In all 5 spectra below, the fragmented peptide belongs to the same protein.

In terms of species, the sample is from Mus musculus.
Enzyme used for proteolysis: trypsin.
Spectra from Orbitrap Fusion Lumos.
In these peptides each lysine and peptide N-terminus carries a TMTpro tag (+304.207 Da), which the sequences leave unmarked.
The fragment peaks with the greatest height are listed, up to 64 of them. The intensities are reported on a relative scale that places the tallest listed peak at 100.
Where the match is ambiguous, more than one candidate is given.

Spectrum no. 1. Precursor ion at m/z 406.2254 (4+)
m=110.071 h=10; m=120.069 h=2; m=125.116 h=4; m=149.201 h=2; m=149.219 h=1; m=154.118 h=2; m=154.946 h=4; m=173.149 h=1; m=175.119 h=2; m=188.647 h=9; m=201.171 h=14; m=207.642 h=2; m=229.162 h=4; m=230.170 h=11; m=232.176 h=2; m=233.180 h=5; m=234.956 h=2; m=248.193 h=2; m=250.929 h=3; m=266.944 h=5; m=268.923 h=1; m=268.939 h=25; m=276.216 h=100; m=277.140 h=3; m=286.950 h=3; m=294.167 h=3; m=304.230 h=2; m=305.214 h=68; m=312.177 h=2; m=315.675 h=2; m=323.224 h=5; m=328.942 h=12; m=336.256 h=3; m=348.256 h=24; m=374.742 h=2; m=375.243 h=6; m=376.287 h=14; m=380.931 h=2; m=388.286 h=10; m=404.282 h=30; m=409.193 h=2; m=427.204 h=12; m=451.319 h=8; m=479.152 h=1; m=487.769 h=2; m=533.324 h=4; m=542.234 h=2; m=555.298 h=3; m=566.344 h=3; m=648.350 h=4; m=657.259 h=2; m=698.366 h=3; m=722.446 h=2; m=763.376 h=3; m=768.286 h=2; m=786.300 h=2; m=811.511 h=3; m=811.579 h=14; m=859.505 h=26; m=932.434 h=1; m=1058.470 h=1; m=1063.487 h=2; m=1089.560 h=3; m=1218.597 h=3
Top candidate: VEDDHRDK
Posterior probability: 99%
Could also be: none in contention
Annotated peaks:
m=110.071 h=10 "imm H"; m=120.069 h=2 "unknown"; m=125.116 h=4 "unknown"; m=149.201 h=2 "unknown"; m=149.219 h=1 "unknown"; m=154.118 h=2 "unknown"; m=154.946 h=4 "unknown"; m=173.149 h=1 "unknown"; m=175.119 h=2 "unknown"; m=188.647 h=9 "unknown"; m=201.171 h=14 "unknown"; m=207.642 h=2 "unknown"; m=229.162 h=4 "unknown"; m=230.170 h=11 "unknown"; m=232.176 h=2 "unknown"; m=233.180 h=5 "unknown"; m=234.956 h=2 "unknown"; m=248.193 h=2 "unknown"; m=250.929 h=3 "unknown"; m=266.944 h=5 "unknown"; m=268.923 h=1 "unknown"; m=268.939 h=25 "unknown"; m=276.216 h=100 "unknown"; m=277.140 h=3 "unknown"; m=286.950 h=3 "unknown"; m=294.167 h=3 "unknown"; m=304.230 h=2 "unknown"; m=305.214 h=68 "tag ion"; m=312.177 h=2 "unknown"; m=315.675 h=2 "unknown"; m=323.224 h=5 "unknown"; m=328.942 h=12 "unknown"; m=336.256 h=3 "unknown"; m=348.256 h=24 "unknown"; m=374.742 h=2 "unknown"; m=375.243 h=6 "unknown"; m=376.287 h=14 "a1+"; m=380.931 h=2 "unknown"; m=388.286 h=10 "unknown"; m=404.282 h=30 "b1+"; m=409.193 h=2 "DHR internal"; m=427.204 h=12 "unknown"; m=451.319 h=8 "y1+"; m=479.152 h=1 "unknown"; m=487.769 h=2 "y5++"; m=533.324 h=4 "b2+"; m=542.234 h=2 "unknown"; m=555.298 h=3 "unknown"; m=566.344 h=3 "y2+"; m=648.350 h=4 "b3+"; m=657.259 h=2 "unknown"; m=698.366 h=3 "unknown"; m=722.446 h=2 "y3+"; m=763.376 h=3 "b4+"; m=768.286 h=2 "unknown"; m=786.300 h=2 "unknown"; m=811.511 h=3 "unknown"; m=811.579 h=14 "unknown"; m=859.505 h=26 "y4+"; m=932.434 h=1 "unknown"; m=1058.470 h=1 "unknown"; m=1063.487 h=2 "unknown"; m=1089.560 h=3 "y6+"; m=1218.597 h=3 "y7+"

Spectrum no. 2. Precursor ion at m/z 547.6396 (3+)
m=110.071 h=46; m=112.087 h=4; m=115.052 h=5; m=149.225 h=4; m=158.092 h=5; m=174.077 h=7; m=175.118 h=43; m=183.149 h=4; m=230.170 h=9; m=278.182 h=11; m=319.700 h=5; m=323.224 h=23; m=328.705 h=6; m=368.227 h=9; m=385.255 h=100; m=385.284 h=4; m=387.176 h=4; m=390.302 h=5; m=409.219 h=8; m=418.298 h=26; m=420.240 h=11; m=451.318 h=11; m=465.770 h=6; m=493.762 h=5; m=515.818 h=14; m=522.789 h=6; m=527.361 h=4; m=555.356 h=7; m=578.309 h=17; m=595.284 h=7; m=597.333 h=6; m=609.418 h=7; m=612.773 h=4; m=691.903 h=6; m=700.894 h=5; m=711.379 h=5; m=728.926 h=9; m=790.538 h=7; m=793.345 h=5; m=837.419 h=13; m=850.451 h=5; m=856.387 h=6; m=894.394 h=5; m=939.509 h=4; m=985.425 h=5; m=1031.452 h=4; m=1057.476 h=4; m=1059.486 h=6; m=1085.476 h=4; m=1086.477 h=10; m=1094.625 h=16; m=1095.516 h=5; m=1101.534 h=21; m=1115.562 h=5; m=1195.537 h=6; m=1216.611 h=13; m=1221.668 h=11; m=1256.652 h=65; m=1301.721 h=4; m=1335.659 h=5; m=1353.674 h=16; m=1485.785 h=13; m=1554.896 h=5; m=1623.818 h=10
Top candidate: DSAPVRNPDPLR
Posterior probability: 99%
Could also be: none in contention
Annotated peaks:
m=110.071 h=46 "unknown"; m=112.087 h=4 "imm R-NH3"; m=115.052 h=5 "unknown"; m=149.225 h=4 "unknown"; m=158.092 h=5 "y1-NH3+"; m=174.077 h=7 "unknown"; m=175.118 h=43 "y1+"; m=183.149 h=4 "unknown"; m=230.170 h=9 "unknown"; m=278.182 h=11 "unknown"; m=319.700 h=5 "unknown"; m=323.224 h=23 "unknown"; m=328.705 h=6 "unknown"; m=368.227 h=9 "y3-NH3+"; m=385.255 h=100 "y3+"; m=385.284 h=4 "unknown"; m=387.176 h=4 "unknown"; m=390.302 h=5 "unknown"; m=409.219 h=8 "unknown"; m=418.298 h=26 "unknown"; m=420.240 h=11 "b1+"; m=451.318 h=11 "unknown"; m=465.770 h=6 "b6++"; m=493.762 h=5 "unknown"; m=515.818 h=14 "unknown"; m=522.789 h=6 "b7++"; m=527.361 h=4 "unknown"; m=555.356 h=7 "unknown"; m=578.309 h=17 "b3+"; m=595.284 h=7 "unknown"; m=597.333 h=6 "y5+"; m=609.418 h=7 "unknown"; m=612.773 h=4 "unknown"; m=691.903 h=6 "unknown"; m=700.894 h=5 "unknown"; m=711.379 h=5 "y6+"; m=728.926 h=9 "unknown"; m=790.538 h=7 "unknown"; m=793.345 h=5 "unknown"; m=837.419 h=13 "unknown"; m=850.451 h=5 "y7-NH3+"; m=856.387 h=6 "unknown"; m=894.394 h=5 "unknown"; m=939.509 h=4 "unknown"; m=985.425 h=5 "unknown"; m=1031.452 h=4 "unknown"; m=1057.476 h=4 "unknown"; m=1059.486 h=6 "unknown"; m=1085.476 h=4 "unknown"; m=1086.477 h=10 "unknown"; m=1094.625 h=16 "unknown"; m=1095.516 h=5 "unknown"; m=1101.534 h=21 "unknown"; m=1115.562 h=5 "unknown"; m=1195.537 h=6 "unknown"; m=1216.611 h=13 "unknown"; m=1221.668 h=11 "y11+"; m=1256.652 h=65 "b9+"; m=1301.721 h=4 "unknown"; m=1335.659 h=5 "unknown"; m=1353.674 h=16 "unknown"; m=1485.785 h=13 "unknown"; m=1554.896 h=5 "unknown"; m=1623.818 h=10 "unknown"

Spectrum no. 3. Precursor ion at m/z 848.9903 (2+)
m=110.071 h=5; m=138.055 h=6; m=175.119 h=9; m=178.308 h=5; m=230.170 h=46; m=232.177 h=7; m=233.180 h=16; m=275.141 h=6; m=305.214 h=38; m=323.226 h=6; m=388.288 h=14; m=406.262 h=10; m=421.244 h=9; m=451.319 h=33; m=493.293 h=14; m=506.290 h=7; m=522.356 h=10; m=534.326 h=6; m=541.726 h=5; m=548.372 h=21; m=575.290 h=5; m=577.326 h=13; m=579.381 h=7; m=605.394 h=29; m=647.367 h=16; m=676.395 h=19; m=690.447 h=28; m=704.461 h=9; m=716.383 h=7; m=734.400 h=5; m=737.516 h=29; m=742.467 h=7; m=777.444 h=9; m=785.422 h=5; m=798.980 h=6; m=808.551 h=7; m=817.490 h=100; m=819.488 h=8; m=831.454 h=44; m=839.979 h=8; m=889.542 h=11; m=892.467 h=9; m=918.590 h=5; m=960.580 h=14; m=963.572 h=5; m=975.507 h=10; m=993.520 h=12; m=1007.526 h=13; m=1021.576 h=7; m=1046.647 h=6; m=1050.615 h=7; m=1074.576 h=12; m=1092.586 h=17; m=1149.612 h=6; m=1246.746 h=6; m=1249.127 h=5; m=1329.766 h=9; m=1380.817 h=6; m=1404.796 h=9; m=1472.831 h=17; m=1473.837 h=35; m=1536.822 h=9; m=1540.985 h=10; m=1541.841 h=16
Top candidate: NSAVTTEPAAK
Posterior probability: 99%
Could also be: none in contention
Annotated peaks:
m=110.071 h=5 "unknown"; m=138.055 h=6 "unknown"; m=175.119 h=9 "unknown"; m=178.308 h=5 "unknown"; m=230.170 h=46 "unknown"; m=232.177 h=7 "unknown"; m=233.180 h=16 "unknown"; m=275.141 h=6 "unknown"; m=305.214 h=38 "tag ion"; m=323.226 h=6 "unknown"; m=388.288 h=14 "unknown"; m=406.262 h=10 "unknown"; m=421.244 h=9 "unknown"; m=451.319 h=33 "y1+"; m=493.293 h=14 "unknown"; m=506.290 h=7 "b2+"; m=522.356 h=10 "y2+"; m=534.326 h=6 "unknown"; m=541.726 h=5 "unknown"; m=548.372 h=21 "unknown"; m=575.290 h=5 "unknown"; m=577.326 h=13 "b3+"; m=579.381 h=7 "unknown"; m=605.394 h=29 "unknown"; m=647.367 h=16 "unknown"; m=676.395 h=19 "b4+"; m=690.447 h=28 "y4+"; m=704.461 h=9 "unknown"; m=716.383 h=7 "unknown"; m=734.400 h=5 "unknown"; m=737.516 h=29 "unknown"; m=742.467 h=7 "unknown"; m=777.444 h=9 "b5+"; m=785.422 h=5 "unknown"; m=798.980 h=6 "unknown"; m=808.551 h=7 "unknown"; m=817.490 h=100 "unknown"; m=819.488 h=8 "y5+"; m=831.454 h=44 "unknown"; m=839.979 h=8 "p-H2O++"; m=889.542 h=11 "unknown"; m=892.467 h=9 "unknown"; m=918.590 h=5 "unknown"; m=960.580 h=14 "unknown"; m=963.572 h=5 "unknown"; m=975.507 h=10 "unknown"; m=993.520 h=12 "unknown"; m=1007.526 h=13 "b7+"; m=1021.576 h=7 "y7+"; m=1046.647 h=6 "unknown"; m=1050.615 h=7 "unknown"; m=1074.576 h=12 "unknown"; m=1092.586 h=17 "unknown"; m=1149.612 h=6 "unknown"; m=1246.746 h=6 "unknown"; m=1249.127 h=5 "unknown"; m=1329.766 h=9 "unknown"; m=1380.817 h=6 "unknown"; m=1404.796 h=9 "unknown"; m=1472.831 h=17 "unknown"; m=1473.837 h=35 "unknown"; m=1536.822 h=9 "unknown"; m=1540.985 h=10 "unknown"; m=1541.841 h=16 "unknown"

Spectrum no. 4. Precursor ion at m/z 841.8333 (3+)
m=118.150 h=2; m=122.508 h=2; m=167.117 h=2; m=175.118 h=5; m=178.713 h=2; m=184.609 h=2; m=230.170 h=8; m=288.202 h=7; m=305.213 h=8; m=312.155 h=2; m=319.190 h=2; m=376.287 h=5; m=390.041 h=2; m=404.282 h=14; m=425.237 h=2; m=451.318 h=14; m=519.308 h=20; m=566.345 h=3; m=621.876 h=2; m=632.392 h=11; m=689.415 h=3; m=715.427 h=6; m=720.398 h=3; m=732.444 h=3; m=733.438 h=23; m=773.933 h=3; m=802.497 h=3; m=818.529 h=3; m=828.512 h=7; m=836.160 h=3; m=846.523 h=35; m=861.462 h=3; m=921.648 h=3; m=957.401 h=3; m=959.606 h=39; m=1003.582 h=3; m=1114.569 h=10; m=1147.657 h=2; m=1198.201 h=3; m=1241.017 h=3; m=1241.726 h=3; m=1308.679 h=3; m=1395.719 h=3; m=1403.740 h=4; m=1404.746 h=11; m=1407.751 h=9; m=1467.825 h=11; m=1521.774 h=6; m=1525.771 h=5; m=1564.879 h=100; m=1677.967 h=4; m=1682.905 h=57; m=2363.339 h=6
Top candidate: VDITLLPPENEKDK
Posterior probability: 99%
Could also be: none in contention
Annotated peaks:
m=118.150 h=2 "unknown"; m=122.508 h=2 "unknown"; m=167.117 h=2 "unknown"; m=175.118 h=5 "unknown"; m=178.713 h=2 "unknown"; m=184.609 h=2 "unknown"; m=230.170 h=8 "unknown"; m=288.202 h=7 "unknown"; m=305.213 h=8 "tag ion"; m=312.155 h=2 "unknown"; m=319.190 h=2 "unknown"; m=376.287 h=5 "a1+"; m=390.041 h=2 "unknown"; m=404.282 h=14 "b1+"; m=425.237 h=2 "unknown"; m=451.318 h=14 "y1+"; m=519.308 h=20 "b2+"; m=566.345 h=3 "y2+"; m=621.876 h=2 "unknown"; m=632.392 h=11 "b3+"; m=689.415 h=3 "unknown"; m=715.427 h=6 "b4-H2O+"; m=720.398 h=3 "unknown"; m=732.444 h=3 "unknown"; m=733.438 h=23 "b4+"; m=773.933 h=3 "y8-H2O++"; m=802.497 h=3 "unknown"; m=818.529 h=3 "a5+"; m=828.512 h=7 "b5-H2O+"; m=836.160 h=3 "p-NH3+++"; m=846.523 h=35 "b5+"; m=861.462 h=3 "unknown"; m=921.648 h=3 "unknown"; m=957.401 h=3 "unknown"; m=959.606 h=39 "b6+"; m=1003.582 h=3 "unknown"; m=1114.569 h=10 "unknown"; m=1147.657 h=2 "unknown"; m=1198.201 h=3 "unknown"; m=1241.017 h=3 "unknown"; m=1241.726 h=3 "y5+"; m=1308.679 h=3 "unknown"; m=1395.719 h=3 "unknown"; m=1403.740 h=4 "unknown"; m=1404.746 h=11 "unknown"; m=1407.751 h=9 "unknown"; m=1467.825 h=11 "y7+"; m=1521.774 h=6 "unknown"; m=1525.771 h=5 "unknown"; m=1564.879 h=100 "y8+"; m=1677.967 h=4 "y9+"; m=1682.905 h=57 "unknown"; m=2363.339 h=6 "unknown"

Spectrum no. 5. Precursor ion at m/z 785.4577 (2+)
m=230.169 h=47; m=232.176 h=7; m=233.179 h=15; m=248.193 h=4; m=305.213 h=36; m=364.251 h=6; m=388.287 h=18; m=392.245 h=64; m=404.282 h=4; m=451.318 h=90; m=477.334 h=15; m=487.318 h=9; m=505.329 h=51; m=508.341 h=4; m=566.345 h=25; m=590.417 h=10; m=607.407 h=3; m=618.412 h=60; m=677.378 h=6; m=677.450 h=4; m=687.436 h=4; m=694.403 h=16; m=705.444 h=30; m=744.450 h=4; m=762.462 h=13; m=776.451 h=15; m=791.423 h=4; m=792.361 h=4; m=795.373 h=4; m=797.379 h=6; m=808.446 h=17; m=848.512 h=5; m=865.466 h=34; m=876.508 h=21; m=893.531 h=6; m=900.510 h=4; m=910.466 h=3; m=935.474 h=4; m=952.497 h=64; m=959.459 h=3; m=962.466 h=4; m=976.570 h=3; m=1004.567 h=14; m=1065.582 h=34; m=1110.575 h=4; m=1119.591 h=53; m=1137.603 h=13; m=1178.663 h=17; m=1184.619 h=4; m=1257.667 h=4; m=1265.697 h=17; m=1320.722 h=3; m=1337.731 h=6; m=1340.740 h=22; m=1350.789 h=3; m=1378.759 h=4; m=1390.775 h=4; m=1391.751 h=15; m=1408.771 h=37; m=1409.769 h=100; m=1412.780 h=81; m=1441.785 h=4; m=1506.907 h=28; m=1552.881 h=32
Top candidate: SLLSGNQDK
Posterior probability: 99%
Could also be: none in contention
Annotated peaks:
m=230.169 h=47 "unknown"; m=232.176 h=7 "unknown"; m=233.179 h=15 "unknown"; m=248.193 h=4 "unknown"; m=305.213 h=36 "tag ion"; m=364.251 h=6 "a1+"; m=388.287 h=18 "unknown"; m=392.245 h=64 "b1+"; m=404.282 h=4 "unknown"; m=451.318 h=90 "y1+"; m=477.334 h=15 "a2+"; m=487.318 h=9 "b2-H2O+"; m=505.329 h=51 "b2+"; m=508.341 h=4 "unknown"; m=566.345 h=25 "y2+"; m=590.417 h=10 "a3+"; m=607.407 h=3 "unknown"; m=618.412 h=60 "b3+"; m=677.378 h=6 "y3-NH3+"; m=677.450 h=4 "a4+"; m=687.436 h=4 "b4-H2O+"; m=694.403 h=16 "y3+"; m=705.444 h=30 "b4+"; m=744.450 h=4 "b5-H2O+"; m=762.462 h=13 "b5+"; m=776.451 h=15 "p-H2O++"; m=791.423 h=4 "y4-NH3+"; m=792.361 h=4 "unknown"; m=795.373 h=4 "unknown"; m=797.379 h=6 "unknown"; m=808.446 h=17 "y4+"; m=848.512 h=5 "a6+"; m=865.466 h=34 "y5+"; m=876.508 h=21 "b6+"; m=893.531 h=6 "unknown"; m=900.510 h=4 "unknown"; m=910.466 h=3 "unknown"; m=935.474 h=4 "y6-NH3+"; m=952.497 h=64 "y6+"; m=959.459 h=3 "unknown"; m=962.466 h=4 "unknown"; m=976.570 h=3 "a7+"; m=1004.567 h=14 "b7+"; m=1065.582 h=34 "y7+"; m=1110.575 h=4 "unknown"; m=1119.591 h=53 "b8+"; m=1137.603 h=13 "unknown"; m=1178.663 h=17 "y8+"; m=1184.619 h=4 "unknown"; m=1257.667 h=4 "unknown"; m=1265.697 h=17 "unknown"; m=1320.722 h=3 "unknown"; m=1337.731 h=6 "unknown"; m=1340.740 h=22 "unknown"; m=1350.789 h=3 "unknown"; m=1378.759 h=4 "unknown"; m=1390.775 h=4 "unknown"; m=1391.751 h=15 "unknown"; m=1408.771 h=37 "unknown"; m=1409.769 h=100 "unknown"; m=1412.780 h=81 "unknown"; m=1441.785 h=4 "unknown"; m=1506.907 h=28 "unknown"; m=1552.881 h=32 "unknown"

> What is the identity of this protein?
Microtubule-associated protein (Map4, A0A0G2JFH2).

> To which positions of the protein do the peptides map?
VEDDHRDK (223-230), SLLSGNQDK (231-239), NSAVTTEPAAK (637-647), DSAPVRNPDPLR (933-944), VDITLLPPENEKDK (971-984).

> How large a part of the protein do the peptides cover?
Coverage 4% (54/1441 residues).